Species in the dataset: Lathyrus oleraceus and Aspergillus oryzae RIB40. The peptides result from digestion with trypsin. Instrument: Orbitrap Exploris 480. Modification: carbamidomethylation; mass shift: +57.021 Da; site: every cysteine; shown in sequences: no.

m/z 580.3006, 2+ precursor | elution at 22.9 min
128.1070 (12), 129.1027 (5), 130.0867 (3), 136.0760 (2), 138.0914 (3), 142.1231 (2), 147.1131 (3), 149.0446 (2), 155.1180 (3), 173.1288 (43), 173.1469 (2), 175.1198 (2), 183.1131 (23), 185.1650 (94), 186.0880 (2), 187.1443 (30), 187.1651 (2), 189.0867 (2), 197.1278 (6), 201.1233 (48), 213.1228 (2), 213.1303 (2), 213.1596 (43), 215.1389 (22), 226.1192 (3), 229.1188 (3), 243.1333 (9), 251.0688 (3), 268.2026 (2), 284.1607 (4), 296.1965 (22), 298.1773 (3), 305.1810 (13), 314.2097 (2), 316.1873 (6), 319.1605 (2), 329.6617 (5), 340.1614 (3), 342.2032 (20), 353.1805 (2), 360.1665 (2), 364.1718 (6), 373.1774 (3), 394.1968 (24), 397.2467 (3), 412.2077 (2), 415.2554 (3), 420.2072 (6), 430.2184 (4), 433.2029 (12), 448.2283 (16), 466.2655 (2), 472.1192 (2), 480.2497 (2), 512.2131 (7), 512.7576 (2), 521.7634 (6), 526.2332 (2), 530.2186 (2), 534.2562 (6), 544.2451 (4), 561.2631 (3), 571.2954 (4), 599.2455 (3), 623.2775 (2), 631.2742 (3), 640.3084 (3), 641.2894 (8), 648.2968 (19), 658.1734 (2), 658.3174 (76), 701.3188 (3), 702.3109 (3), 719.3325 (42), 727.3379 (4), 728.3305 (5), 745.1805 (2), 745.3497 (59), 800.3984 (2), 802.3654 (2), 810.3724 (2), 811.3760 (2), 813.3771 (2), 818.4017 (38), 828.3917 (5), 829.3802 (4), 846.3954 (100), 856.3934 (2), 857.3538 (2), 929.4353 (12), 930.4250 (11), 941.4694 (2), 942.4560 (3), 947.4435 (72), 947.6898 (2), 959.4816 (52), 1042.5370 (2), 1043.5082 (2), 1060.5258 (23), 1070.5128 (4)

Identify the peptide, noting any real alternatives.
VIEVANNDGTK, probability 99%

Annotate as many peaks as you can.
- 129.1027: y1-H2O
- 130.0867: y1-NH3
- 147.1131: y1
- 185.1650: a2
- 213.1596: b2
- 305.1810: y3
- 314.2097: a3
- 342.2032: b3
- 360.1665: y7++
- 420.2072: y4
- 521.7634: y10-H2O++
- 534.2562: y5
- 571.2954: parent-H2O++
- 631.2742: y6-NH3
- 648.2968: y6
- 701.3188: y7-H2O
- 702.3109: y7-NH3
- 719.3325: y7
- 800.3984: y8-H2O
- 818.4017: y8
- 929.4353: y9-H2O
- 930.4250: y9-NH3
- 947.4435: y9
- 1043.5082: y10-NH3
- 1060.5258: y10

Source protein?
Glutathione reductase (AO090005001092, Q2UQV0, Aspergillus oryzae), residues 127 to 137.

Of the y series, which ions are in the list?
y1, y3, y4, y5, y6, y7, y8, y9 and y10.

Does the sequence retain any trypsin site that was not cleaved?
No missed sites.